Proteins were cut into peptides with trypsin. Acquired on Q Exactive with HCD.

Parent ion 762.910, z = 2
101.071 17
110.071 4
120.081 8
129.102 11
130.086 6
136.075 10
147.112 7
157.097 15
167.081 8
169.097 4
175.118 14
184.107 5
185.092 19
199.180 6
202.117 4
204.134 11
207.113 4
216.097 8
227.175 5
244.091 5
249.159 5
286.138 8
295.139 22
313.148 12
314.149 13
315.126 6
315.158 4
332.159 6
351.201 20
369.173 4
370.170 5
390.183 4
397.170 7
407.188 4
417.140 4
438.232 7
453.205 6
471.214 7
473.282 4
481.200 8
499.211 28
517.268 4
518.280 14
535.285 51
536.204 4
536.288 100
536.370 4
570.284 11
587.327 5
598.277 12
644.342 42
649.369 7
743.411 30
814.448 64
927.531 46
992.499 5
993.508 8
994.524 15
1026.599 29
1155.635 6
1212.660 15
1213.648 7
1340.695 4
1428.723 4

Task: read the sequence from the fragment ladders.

The neutral mass of the precursor (m/z 762.910, 2+) is 1523.805 Da.

We read the y series from the C-terminus, starting from water plus a proton (19.018):
y1 175.118: +156.100 = R
y 473.282: +298.164 = an unread stretch
y 587.327: +114.045 = N
y 644.342: +57.015 = G
y 743.411: +99.069 = V
y 814.448: +71.037 = A
y 927.531: +113.083 = L/I
y 1026.599: +99.068 = V
y 1155.635: +129.036 = E
y 1212.660: +57.025 = G
MH+ - last y ion: 312.15 = an unread stretch

b ladder, starting at 1.007 for a proton, read from the N-terminus:
b2 185.092: +184.085 = perhaps P + S (order unknown)
b3 313.148: +128.056 = Q
b4 370.170: +57.022 = G
b5 499.211: +129.041 = E
b6 598.277: +99.066 = V

These steps get as far as {184.085}QGEVLAVGN{298.164}R, leaving the gaps open. I and L are not distinguished.

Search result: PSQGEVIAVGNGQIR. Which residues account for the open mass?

Gap 184.085 -> PS (184.085)
Gap 298.164 -> GQI (298.164)
Whole peptide: calculated 1523.806 Da, measured 1523.805.

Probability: 0.99
Ions assigned: 814.45 is y8 | 927.53 is y9 | 644.34 is y6 | 743.41 is y7 | 1026.60 is y10 | 499.21 is b5 | 295.14 is b3-H2O | 185.09 is b2 | 101.07 is immonium Q | 1212.66 is y12 | 157.10 is a2 | 175.12 is y1 | 598.28 is b6 | 313.15 is b3 | 570.28 is a6 | 216.10 is int(SQ) | 481.20 is b5-H2O | 167.08 is b2-H2O | 286.14 is int(GEV) | 471.21 is a5 | 315.13 is int(QGE) | 1155.64 is y11 | 370.17 is b4 | 587.33 is y5 | 473.28 is y4